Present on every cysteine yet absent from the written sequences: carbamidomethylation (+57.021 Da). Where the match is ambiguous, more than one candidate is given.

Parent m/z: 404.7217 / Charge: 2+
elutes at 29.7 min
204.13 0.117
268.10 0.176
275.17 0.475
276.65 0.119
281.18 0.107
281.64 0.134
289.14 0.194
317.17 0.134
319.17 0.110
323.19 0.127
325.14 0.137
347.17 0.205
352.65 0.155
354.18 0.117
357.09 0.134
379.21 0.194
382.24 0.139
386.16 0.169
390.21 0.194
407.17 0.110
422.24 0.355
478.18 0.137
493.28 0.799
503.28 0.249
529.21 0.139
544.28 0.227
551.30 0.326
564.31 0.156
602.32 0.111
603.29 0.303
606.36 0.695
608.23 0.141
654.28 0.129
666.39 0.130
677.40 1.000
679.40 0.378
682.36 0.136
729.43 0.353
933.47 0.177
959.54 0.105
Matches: {"MAIAFGAK": 0.99}
Formula: C37H61N9O9S
Backbone bonds with an ion: 5 of 7
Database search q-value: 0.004
Measured neutral mass: 807.429 Da
Assignments: {"275.17": "y3", "347.17": "internal AFGA", "422.24": "y4", "493.28": "y5", "606.36": "y6", "677.40": "y7"}

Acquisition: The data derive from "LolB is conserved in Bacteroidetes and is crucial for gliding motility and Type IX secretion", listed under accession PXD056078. Origin (species): Flavobacterium johnsoniae. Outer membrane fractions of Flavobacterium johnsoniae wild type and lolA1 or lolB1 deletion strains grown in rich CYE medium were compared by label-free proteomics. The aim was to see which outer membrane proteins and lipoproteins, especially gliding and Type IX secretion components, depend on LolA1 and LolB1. Digestion: trypsin. Which instrument? timsTOF Pro.